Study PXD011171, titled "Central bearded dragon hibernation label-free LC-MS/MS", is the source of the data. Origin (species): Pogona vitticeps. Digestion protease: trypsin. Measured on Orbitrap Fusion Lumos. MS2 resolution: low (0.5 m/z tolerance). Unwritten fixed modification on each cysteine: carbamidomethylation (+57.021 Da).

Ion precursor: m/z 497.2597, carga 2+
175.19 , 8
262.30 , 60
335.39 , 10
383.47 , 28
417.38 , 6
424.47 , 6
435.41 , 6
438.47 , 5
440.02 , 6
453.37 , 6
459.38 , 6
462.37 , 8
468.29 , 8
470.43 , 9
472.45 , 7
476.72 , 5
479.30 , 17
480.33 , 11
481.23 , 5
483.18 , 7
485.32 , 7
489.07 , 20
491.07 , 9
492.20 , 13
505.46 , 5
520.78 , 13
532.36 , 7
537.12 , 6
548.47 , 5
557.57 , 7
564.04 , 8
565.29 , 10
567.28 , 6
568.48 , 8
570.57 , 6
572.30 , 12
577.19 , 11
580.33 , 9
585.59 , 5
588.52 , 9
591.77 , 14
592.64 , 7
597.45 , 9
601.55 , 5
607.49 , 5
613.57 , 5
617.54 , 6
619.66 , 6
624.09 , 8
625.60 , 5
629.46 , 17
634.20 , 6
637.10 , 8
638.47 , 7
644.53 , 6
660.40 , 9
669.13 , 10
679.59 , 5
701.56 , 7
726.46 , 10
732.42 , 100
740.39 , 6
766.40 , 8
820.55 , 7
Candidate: AREIFDSR
Assignment confidence: very likely
Modified residues: none
From protein: phosphopyruvate hydratase (LOC110073260, A0A6J0SSP7)
Organism: Pogona vitticeps
Residues whose order the peaks leave open: A1-R2, E3-I4
Fragment ions:
ion	m/z
y_1	175.19
y_2	262.30
y_6	766.40
b_4	470.43
b_5	617.54
b_6	732.42